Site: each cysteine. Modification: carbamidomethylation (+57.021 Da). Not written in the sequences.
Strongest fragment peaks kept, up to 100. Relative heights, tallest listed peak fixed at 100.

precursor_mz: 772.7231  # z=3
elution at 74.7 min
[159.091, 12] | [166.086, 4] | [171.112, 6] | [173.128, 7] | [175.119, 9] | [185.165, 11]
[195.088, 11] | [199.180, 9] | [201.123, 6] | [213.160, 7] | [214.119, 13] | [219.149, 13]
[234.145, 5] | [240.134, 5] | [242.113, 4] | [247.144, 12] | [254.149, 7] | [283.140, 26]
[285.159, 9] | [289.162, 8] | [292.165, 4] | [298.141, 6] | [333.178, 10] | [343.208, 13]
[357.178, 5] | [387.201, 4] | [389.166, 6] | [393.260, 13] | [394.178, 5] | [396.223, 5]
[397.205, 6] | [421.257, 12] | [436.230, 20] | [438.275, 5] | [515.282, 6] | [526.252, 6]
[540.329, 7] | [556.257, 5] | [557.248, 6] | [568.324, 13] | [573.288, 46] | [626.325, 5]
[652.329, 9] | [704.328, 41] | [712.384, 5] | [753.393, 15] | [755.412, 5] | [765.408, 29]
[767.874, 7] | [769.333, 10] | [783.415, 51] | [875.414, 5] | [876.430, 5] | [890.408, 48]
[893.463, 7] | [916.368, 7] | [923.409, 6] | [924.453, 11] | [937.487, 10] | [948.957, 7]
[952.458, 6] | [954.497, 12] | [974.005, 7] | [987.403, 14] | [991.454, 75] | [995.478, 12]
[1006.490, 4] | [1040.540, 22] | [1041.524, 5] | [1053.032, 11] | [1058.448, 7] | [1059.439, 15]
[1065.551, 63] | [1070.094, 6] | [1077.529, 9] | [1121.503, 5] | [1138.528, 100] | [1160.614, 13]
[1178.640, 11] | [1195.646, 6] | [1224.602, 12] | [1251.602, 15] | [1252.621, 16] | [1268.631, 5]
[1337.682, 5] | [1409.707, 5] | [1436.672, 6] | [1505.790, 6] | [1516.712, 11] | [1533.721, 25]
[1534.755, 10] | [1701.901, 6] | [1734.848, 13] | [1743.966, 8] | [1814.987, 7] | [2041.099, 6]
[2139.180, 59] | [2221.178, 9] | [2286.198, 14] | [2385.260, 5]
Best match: LLGHFGSAPGQIFTWMHFNR 0.99
PTMs: none | Calculated mass: 2315.1422 Da | Intensity explained: 52% | Backbone bonds with an ion: 15 of 19 | Protein match: Phosphoketolase (SMACR_06396, A0A8S8ZI62) | Measured neutral mass: 2315.147 Da | Stretches of unproven order: L1-H4, G6-S7
Matched peaks: y8 = 1138.528; y7 = 991.454; b11 = 1065.551; b8 = 783.415; y6 = 890.408; y4 = 573.288; y5 = 704.328; b8-18 = 765.408; int(PGQ) = 283.140; y3 = 436.230; y9 = 1251.602; b12-18 = 1160.614; b5 = 568.324; a4 = 393.260; imm. W = 159.091; b4 = 421.257; y12-17 = 1516.712; int(GH) = 195.088; b12 = 1178.640; b10 = 937.487; a2 = 199.180; y1 = 175.119; y2 = 289.162; a5 = 540.329; int(LG) = 171.112; y11 = 1436.672; int(PGQI) = 396.223; b7 = 712.384; y8-17 = 1121.503; b14-17 = 1409.707; y4-17 = 556.257

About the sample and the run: The biological material was derived from Sordaria macrospora. The sample: strain: R19027 (wild type); genotype: wild type; genome: PRJNA391581; material: mycelium; time: 7 days; medium: BMM liquid medium; method: trypsin digestion, pH 8. The peptides come from proteins digested with trypsin.